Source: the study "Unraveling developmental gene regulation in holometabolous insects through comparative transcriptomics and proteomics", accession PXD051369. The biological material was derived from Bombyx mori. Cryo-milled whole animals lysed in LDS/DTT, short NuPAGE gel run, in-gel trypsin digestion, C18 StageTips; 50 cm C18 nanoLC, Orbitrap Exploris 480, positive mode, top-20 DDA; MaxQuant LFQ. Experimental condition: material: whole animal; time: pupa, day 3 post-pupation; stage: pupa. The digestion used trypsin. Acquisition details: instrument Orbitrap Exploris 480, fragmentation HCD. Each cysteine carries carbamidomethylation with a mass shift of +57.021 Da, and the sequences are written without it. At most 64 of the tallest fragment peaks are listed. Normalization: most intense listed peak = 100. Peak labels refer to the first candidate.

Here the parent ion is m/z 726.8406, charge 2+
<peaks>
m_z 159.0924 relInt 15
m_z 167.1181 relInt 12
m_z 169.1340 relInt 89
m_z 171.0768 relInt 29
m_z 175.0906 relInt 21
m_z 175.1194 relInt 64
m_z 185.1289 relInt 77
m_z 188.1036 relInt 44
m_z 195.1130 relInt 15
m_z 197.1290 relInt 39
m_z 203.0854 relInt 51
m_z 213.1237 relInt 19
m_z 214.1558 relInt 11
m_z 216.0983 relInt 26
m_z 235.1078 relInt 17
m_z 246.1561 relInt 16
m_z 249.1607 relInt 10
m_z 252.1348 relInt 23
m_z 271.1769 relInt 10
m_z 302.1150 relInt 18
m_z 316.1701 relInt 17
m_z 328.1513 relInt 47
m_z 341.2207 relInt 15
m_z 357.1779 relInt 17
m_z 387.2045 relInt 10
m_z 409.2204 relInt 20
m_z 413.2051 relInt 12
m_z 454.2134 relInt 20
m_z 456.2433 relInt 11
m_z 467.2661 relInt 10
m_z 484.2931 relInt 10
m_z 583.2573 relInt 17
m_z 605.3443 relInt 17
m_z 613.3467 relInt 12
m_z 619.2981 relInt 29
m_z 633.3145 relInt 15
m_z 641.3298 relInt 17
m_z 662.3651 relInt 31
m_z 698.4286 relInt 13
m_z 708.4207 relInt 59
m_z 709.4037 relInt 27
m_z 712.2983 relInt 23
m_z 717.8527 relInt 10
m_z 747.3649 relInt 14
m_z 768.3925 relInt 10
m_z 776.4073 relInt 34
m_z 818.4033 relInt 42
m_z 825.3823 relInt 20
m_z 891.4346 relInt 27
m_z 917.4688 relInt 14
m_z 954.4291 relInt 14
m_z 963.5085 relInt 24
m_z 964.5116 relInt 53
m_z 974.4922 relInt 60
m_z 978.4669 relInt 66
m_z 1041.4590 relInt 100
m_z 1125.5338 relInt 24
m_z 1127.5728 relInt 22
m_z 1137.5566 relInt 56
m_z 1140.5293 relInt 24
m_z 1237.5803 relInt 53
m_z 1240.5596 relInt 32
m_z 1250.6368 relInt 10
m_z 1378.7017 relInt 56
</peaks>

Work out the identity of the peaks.
454.2134 y3, 583.2573 y4, 712.2983 y5, 825.3823 y6, 954.4291 y7, 1041.4590 y8, 1140.5293 y9, 1237.5803 y10, 619.2981 y10++, 216.0983 b2, 188.1036 a2, 413.2051 int(PVSE)

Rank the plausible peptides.
NTPVSEIEECFK (99%)